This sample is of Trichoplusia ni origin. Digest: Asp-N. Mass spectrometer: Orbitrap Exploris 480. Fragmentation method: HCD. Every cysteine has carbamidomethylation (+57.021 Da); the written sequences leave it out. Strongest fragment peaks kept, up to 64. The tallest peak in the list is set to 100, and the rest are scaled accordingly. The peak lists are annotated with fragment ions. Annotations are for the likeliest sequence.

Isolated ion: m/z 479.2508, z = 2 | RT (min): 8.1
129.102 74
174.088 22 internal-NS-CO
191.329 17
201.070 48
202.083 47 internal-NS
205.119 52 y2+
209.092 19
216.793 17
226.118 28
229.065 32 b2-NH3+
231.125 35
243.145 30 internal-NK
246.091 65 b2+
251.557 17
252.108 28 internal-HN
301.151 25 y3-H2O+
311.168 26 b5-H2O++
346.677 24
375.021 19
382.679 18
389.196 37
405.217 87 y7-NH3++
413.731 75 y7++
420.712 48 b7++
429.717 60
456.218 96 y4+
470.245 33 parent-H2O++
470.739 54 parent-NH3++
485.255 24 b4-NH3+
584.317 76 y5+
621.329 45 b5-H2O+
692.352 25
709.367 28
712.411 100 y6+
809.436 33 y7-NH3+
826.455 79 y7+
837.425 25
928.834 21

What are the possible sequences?
MNKKHNSV (prob. 0.99)

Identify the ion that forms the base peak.
At m/z 712.411 the ion is y6+, which denotes the last 6 residues (KKHNSV), charge 1+.

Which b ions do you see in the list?
b2 and b7.